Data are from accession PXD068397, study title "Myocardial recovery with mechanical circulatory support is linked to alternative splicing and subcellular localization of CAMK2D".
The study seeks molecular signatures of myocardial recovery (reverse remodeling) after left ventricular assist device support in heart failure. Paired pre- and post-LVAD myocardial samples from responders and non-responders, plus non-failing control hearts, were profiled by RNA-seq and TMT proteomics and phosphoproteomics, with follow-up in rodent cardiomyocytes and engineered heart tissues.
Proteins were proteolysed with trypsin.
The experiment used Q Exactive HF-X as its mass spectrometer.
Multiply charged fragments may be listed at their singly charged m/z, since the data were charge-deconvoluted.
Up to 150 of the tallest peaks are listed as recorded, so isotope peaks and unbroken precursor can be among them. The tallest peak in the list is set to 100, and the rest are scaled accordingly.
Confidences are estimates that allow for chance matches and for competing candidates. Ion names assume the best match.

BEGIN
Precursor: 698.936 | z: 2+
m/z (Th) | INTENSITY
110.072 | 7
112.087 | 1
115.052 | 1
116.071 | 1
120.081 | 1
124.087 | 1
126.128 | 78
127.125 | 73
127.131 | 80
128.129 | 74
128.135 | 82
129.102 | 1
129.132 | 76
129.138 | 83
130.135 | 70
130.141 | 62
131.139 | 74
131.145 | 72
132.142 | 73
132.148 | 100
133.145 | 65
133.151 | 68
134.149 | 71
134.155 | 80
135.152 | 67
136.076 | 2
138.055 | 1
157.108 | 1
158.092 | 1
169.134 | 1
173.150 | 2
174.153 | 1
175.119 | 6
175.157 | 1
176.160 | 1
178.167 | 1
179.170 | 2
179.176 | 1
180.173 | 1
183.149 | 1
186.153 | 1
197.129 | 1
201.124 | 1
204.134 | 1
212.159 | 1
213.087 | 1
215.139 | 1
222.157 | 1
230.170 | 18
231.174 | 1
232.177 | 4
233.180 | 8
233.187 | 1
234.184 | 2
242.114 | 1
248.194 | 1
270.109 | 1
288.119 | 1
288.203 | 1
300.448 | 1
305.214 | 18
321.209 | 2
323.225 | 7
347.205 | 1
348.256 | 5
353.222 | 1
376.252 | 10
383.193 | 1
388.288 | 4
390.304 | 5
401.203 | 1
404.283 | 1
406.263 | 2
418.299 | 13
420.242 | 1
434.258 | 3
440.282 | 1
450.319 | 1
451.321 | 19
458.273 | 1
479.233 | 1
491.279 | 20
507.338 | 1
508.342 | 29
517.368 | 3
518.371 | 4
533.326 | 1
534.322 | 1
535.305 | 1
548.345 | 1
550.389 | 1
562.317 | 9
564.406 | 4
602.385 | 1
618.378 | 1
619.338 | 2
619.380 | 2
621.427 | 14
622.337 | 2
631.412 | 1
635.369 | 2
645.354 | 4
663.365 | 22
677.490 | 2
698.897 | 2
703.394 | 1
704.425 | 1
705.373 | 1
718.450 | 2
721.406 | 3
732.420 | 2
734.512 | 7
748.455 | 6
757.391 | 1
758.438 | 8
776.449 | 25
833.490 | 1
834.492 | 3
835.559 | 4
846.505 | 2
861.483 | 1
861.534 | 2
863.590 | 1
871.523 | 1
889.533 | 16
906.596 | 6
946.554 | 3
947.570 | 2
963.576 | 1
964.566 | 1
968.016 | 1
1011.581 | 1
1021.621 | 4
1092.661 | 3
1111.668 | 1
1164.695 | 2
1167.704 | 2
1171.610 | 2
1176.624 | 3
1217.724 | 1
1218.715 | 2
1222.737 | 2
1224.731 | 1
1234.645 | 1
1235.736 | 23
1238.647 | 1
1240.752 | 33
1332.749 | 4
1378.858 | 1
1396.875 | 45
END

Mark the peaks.
y(1) +K[TMTpro] 451.321, y(2) +G 508.342, y(3) +I 621.427, y(4) +L 734.512, y(5) +T 835.559, y(6) +A 906.596, y(7) +D 1021.621, b(1) +[TMTpro]-A 376.252, b(2) +D 491.279, b(3) +A 562.317, b(4) +T 663.365, b(5) +L 776.449, b(6) +I 889.533, b(7) +G 946.554, b(4)-18 645.354, b(5)-18 758.438, b(6)-18 871.523, a(1) 348.256, a(3) 534.322, a(4) 635.369, a(5) 748.455, a(6) 861.534, precursor 1396.875, internal DAT-18 270.109, internal DAT 288.119, internal DATL 401.203, cleaved tag 305.214, reporter 126.128, reporter 127.125, reporter 127.131, reporter 128.129, reporter 128.135, reporter 129.132, reporter 129.138, reporter 130.135, reporter 130.141, reporter 131.139, reporter 131.145, reporter 132.142, reporter 132.148, reporter 133.145, reporter 133.151, reporter 134.149, reporter 134.155, reporter 135.152

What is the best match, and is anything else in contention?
{"[TMTpro]-ADATLIGK[TMTpro]": "confident, 99%"}

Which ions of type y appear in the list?
y1, y2, y3, y4, y5, y6 and y7.